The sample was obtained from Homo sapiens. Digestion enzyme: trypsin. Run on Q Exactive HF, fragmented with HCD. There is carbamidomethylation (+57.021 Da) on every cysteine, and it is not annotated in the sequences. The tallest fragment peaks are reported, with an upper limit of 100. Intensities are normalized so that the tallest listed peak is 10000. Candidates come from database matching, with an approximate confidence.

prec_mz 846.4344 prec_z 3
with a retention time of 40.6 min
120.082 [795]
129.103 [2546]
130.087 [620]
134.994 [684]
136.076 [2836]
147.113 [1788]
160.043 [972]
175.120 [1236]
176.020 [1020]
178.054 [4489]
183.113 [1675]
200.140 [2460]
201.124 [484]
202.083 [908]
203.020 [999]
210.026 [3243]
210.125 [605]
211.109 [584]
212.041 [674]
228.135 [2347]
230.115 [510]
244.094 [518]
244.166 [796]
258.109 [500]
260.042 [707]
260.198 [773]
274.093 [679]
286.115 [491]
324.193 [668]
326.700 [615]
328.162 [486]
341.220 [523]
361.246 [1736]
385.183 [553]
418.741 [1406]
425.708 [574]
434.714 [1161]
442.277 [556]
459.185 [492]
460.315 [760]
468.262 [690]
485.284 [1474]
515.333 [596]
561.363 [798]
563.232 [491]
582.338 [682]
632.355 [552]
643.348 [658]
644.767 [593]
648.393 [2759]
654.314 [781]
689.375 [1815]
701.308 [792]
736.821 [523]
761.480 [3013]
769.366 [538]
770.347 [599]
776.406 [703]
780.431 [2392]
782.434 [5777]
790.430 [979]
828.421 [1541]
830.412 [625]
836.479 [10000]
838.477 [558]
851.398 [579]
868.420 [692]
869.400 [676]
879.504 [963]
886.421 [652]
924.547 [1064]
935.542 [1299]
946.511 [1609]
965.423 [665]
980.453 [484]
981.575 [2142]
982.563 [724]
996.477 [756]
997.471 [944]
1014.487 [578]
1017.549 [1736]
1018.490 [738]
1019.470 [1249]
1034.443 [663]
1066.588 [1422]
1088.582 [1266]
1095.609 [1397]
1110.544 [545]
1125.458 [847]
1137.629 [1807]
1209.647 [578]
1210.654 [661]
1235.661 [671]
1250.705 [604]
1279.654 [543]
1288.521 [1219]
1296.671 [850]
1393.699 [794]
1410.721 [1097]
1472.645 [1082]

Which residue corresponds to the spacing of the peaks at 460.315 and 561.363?
Gap of 101.048 observed, consistent with residue mass 101.048 for threonine (T).

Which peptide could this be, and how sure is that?
#1 QVLSNENTQLNSNNGYLSTVTIK - 0.99

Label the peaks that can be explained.
y1 147.113, y2 260.198, y3 361.246, y4 460.315, y5 561.363, y6 648.393, y7 761.480, y8 924.547, y9 981.575, y10 1095.609, y11 1209.647, y13 1410.721, b2 228.135, b3 341.220, b8 886.421, b9 1014.487, y1-H2O 129.103, y1-NH3 130.087, y12-NH3 1279.654, y13-NH3 1393.699, b2-H2O 210.125, b2-NH3 211.109, b3-NH3 324.193, b6-NH3 654.314, b8-H2O 868.420, b8-NH3 869.400, b9-H2O 996.477, b9-NH3 997.471, b10-NH3 1110.544, a2 200.140, internal-NNG 286.115, internal-NENT 459.185, Imm-Y 136.076, y11 M+1 1210.654

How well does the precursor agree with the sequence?
Calculated m/z 846.4329 implies an error of +1.8 ppm.

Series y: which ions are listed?
y1, y2, y3, y4, y5, y6, y7, y8, y9, y10, y11 and y13.